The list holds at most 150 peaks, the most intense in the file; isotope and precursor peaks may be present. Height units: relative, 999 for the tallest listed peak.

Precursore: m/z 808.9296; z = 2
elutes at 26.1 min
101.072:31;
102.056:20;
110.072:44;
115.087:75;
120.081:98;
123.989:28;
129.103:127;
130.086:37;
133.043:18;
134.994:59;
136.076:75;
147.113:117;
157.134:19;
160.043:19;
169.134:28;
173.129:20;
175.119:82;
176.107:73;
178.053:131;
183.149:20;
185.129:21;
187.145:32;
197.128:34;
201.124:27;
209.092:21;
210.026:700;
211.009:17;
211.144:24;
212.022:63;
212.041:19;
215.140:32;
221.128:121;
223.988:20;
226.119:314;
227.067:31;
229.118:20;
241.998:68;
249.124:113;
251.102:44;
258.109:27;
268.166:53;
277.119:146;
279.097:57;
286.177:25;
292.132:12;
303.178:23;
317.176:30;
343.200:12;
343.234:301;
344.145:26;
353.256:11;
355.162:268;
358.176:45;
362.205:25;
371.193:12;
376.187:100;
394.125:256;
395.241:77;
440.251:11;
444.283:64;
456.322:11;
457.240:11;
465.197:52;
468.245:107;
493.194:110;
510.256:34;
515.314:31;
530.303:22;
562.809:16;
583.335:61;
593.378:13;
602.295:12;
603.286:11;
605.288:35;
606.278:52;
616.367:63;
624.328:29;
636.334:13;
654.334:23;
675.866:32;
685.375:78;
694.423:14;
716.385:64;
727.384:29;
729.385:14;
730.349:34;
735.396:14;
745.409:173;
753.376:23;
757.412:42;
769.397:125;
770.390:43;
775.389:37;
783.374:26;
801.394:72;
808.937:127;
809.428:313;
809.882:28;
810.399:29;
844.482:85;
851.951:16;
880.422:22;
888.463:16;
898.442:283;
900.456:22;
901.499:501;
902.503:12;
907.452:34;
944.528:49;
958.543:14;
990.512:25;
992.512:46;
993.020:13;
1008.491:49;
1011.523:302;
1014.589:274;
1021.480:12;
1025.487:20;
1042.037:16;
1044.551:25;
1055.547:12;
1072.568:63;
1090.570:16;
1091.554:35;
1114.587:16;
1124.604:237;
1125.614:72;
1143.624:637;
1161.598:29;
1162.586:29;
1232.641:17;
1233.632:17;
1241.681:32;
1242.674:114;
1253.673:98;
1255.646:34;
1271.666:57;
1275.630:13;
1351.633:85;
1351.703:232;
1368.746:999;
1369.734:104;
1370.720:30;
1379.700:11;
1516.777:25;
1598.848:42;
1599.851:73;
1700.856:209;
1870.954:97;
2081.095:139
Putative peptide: FTPQELGVETATPVK, probability 99%
Formula: C73H117N17O24
Precursor mass error: -0.7 ppm
Matched intensity: 39%
Protein match: Electron transfer flavoprotein subunit beta (ACA1_199320, L8H388)
Species: Acanthamoeba castellanii
Assigned peaks: 1368.746 = y13, 1143.624 = y11, 901.499 = y9, 343.234 = y3, 1014.589 = y10, 355.162 = internal PQE, 1351.703 = y13-17, 745.409 = y7, 129.103 = y1-18, 221.128 = a2, 147.113 = y1, 249.124 = b2, 468.245 = internal PQEL, 1253.673 = y12-18, 120.081 = immonium F, 844.482 = y8, 444.283 = y4, 616.367 = y6, 130.086 = y1-17, 675.866 = y13-18(2+), 101.072 = immonium Q, 515.314 = y5, 102.056 = immonium E, 735.396 = y14(2+), 902.503 = y9 M+1, 371.193 = internal QEL, 603.286 = b5

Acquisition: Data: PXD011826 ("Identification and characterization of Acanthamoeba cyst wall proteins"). The origin of the sample is Acanthamoeba castellanii str. Neff. Proteomic identification of cyst wall proteins of Acanthamoeba castellanii from purified mature cyst walls. Biological replicates were digested in solution or in gel with trypsin or chymotrypsin and analysed by LC-MS/MS to identify lectin families. Protease used: trypsin.